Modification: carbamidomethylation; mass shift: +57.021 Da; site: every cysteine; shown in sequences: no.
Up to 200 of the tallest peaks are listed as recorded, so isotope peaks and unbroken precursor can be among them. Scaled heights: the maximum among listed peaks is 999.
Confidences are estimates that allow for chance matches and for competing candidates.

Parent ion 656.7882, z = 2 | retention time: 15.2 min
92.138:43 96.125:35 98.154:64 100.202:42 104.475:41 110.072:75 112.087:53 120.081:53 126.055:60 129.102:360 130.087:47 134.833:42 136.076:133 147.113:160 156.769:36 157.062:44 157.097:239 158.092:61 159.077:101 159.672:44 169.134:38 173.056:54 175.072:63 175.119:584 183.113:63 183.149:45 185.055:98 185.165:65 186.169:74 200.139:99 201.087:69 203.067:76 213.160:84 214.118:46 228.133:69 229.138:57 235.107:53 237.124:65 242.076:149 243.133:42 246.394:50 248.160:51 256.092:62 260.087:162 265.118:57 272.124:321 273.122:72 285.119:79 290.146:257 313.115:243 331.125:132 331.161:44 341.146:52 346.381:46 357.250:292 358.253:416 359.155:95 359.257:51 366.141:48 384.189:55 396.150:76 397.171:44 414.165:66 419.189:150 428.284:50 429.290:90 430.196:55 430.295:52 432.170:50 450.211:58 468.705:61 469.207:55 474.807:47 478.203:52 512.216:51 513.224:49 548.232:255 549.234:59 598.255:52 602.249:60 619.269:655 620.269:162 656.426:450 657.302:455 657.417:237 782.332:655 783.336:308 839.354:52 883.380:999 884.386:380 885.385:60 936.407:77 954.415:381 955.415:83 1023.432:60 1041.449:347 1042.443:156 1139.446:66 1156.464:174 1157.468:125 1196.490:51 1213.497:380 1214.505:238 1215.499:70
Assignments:
- Imm-R-NH3, 112.087
- a2, 129.102
- Imm-Y, 136.076
- b2, 157.097
- y1-NH3, 158.092
- internal SA, 159.077
- internal GD, 173.056
- internal DS-CO, 175.072
- y1, 175.119
- internal DS-H2O, 185.055
- internal AE, 201.087
- internal DS, 203.067
- internal YA, 235.107
- internal TY-CO, 237.124
- internal GDS-H2O, 242.076
- internal GDS, 260.087
- internal TY, 265.118
- b3, 272.124
- y2-NH3, 273.122
- y2, 290.146
- internal GDSA, 331.125
- a4, 331.161
- b4-H2O, 341.146
- b4, 359.155
- y3, 419.189
- b5, 430.196
- y8-H2O++, 468.705
- y8-H2O++ iso1, 469.207
- y4, 548.232
- y4 iso1, 549.234
- y5, 619.269
- y5 iso1, 620.269
- y6, 782.332
- y6 iso1, 783.336
- y7, 883.380
- y7 iso1, 884.386
- y7 iso2, 885.385
- y8-H2O, 936.407
- y8, 954.415
- y8 iso1, 955.415
- b10, 1023.432
- y9, 1041.449
- y10-NH3, 1139.446
- y11, 1213.497
- y11 iso1, 1214.505
- y11 iso2, 1215.499
Candidate sequences:
1) VGDSATYAEEDR (0.99)
Modified residues: none; Formula: C53H81N15O24; Monoisotopic mass: 1311.5579 Da; Explained intensity: 62%

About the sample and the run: Apparently 1 µg total protein injected on a Q Exactive with a 12 cm column at room temperature; acetic acid may have been used in extraction. Peptides were produced with trypsin as the protease. The peptide ions were fragmented by HCD.